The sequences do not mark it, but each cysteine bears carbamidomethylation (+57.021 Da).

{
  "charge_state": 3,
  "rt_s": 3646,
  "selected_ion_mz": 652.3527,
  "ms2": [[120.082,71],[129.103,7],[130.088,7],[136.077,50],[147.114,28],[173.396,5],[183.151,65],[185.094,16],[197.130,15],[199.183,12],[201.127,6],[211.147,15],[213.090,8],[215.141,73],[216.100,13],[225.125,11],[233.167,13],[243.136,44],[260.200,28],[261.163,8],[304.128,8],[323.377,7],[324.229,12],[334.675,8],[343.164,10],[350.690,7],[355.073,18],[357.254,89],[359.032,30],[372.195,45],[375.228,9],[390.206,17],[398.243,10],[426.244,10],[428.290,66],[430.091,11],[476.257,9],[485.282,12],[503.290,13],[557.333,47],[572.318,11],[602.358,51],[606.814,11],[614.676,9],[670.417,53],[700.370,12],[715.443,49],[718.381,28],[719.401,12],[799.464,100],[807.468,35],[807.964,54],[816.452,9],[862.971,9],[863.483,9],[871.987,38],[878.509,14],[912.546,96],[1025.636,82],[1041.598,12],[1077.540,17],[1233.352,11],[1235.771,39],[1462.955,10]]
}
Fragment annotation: 147.114 (y1), 260.200 (y2), 375.228 (y3), 503.290 (y4), 602.358 (y5), 715.443 (y6), 878.509 (y7), 807.468 (y13²⁺), 871.987 (y14²⁺), 213.090 (b2), 334.675 (b6²⁺), 1077.540 (b9), 129.103 (y1-H2O), 130.088 (y1-NH3), 485.282 (y4-H2O), 718.381 (b12-NH3²⁺), 185.094 (a2), 343.164 (VQD internal), 120.082 (immonium F), 136.077 (immonium Y), 807.964 (y13²⁺ iso1)
Leading candidate: DPEGLRVFYYLVQDLK (confidence 0.99)
Mods: none
Molecular formula: C92H139N21O26
Share of listed intensity explained: 32%
Bonds covered: 10 of 15
Neutral mass: 1954.036 Da
Stretches of unproven order: D1-P2, G4-R6, V7-Y9

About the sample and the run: The analysed material came from Homo sapiens. Digested with trypsin. Peptide fragmentation: HCD.